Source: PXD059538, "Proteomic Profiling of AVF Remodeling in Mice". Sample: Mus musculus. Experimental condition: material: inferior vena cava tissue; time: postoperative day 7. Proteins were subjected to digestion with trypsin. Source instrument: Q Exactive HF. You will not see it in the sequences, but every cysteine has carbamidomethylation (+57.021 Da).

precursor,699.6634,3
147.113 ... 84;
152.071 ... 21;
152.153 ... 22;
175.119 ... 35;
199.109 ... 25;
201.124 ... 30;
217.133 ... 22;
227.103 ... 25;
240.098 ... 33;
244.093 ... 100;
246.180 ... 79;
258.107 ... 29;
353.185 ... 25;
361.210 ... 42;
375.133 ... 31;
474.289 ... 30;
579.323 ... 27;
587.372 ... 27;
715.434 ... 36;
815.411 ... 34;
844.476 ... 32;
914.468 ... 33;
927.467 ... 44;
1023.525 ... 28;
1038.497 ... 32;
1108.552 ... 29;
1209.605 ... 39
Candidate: DQM[Oxidation]QQQLSDYEQLLDVK
Confidence in the match: almost certain, 99%
PTMs: oxidation on M3 | Matched intensity: 61% | Cleavages seen: 9 of 16 | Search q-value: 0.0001 | Protein: Lamin-B1 (Lmnb1, P14733) | Position in protein: 352-368 | Species: Mus musculus | Order taken from the database: D1-Q2, M3-L7, S8-Y10
Peak labels: 147.113 -> y1, 201.124 -> LS internal, 240.098 -> EQ-H2O internal, 244.093 -> b2, 246.180 -> y2, 258.107 -> EQ internal, 361.210 -> y3, 474.289 -> y4, 587.372 -> y5, 715.434 -> y6, 844.476 -> y7, 927.467 -> y15(2+), 1209.605 -> y10